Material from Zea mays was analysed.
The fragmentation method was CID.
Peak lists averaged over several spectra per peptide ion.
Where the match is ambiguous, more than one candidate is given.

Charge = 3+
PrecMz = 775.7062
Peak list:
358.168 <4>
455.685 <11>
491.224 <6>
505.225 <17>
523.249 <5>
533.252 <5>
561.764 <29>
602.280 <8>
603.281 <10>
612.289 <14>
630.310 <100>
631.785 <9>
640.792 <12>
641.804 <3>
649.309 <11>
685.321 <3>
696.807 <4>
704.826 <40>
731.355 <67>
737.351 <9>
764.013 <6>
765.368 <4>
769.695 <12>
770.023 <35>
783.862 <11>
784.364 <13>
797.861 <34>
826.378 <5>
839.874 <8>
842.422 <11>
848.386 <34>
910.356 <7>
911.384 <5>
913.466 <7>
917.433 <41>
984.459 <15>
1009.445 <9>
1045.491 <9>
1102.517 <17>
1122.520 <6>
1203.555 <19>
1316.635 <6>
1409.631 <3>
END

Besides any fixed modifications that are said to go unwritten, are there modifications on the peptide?
Yes, report carbamidomethylation on C6.

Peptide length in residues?
It has 21 residues.

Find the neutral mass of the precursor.
2324.097 Da, the result of (m/z minus 1.00728) times 3.

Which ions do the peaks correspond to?
533.252	y5
630.310	y6 +P
731.355	y7 +T
917.433	y8 +W
1045.491	y9 +Q
523.249	y9++
1102.517	y10 +G
1203.555	y11 +T
602.280	y11++
1316.635	y12 +I
984.459	y18++
737.351	y20+++ +NK
358.168	b3 +DNK
910.356	b8
455.685	b8++
1009.445	b9 +V
505.225	b9++
1122.520	b10 +I
561.764	b10++
612.289	b11++ +T
640.792	b12++ +G
704.826	b13++ +Q
797.861	b14++ +W
848.386	b15++ +T
603.281	b11-H2O++
631.785	b12-H2O++
839.874	b15-NH3++
769.695	p-H2O+++
770.023	p-NH3+++

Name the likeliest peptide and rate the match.
DNKPSC[+57.0215]HAVITGQWTPTAADR
How sure: 99%